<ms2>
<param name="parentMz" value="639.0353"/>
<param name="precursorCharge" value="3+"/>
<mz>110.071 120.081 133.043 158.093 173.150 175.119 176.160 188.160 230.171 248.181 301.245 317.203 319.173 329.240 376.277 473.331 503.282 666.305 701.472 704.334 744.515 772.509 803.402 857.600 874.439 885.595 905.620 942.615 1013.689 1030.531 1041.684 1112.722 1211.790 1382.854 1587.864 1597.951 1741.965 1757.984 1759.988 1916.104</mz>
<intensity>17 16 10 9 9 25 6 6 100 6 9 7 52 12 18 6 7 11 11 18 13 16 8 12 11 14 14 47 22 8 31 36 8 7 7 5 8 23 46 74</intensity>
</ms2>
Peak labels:
120.081 F immonium
133.043 C(cam) immonium
230.171 tag ion
301.245 a1+
329.240 b1+
376.277 y1+
905.620 y4+
Sequences that fit:
1. (+229.16)-VFTASC(+57.02)DK(+229.16)TAK(+229.16): 0.90
Modified residues: a TMT 6/10/11-plex tag on the N-terminus, carbamidomethylation on C6, a TMT 6/10/11-plex tag on K8 and a TMT 6/10/11-plex tag on K11
Monoisotopic mass: 1914.0853 Da
Precursor mass error: -0.7 ppm
Bond coverage: 3 of 10
Organism: Homo sapiens
Residues the ladder does not order: F2-D7, K8-A10

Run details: The sample was sourced from Homo sapiens. The sample: strain: iPSC line with NKX2-1 GFP and SFTPC tdTomato reporters; material: iPSC-derived alveolar epithelial type 2 cells; genotype: doxycycline-inducible KRAS G12D in AAVS1; extract: whole proteome; tmt mix: doxycycline vs vehicle. Protease used: trypsin. The mass spectrometer was Q Exactive HF-X. The peak lists were processed by MaxQuant, which moves fragments of known charge to their 1+ m/z.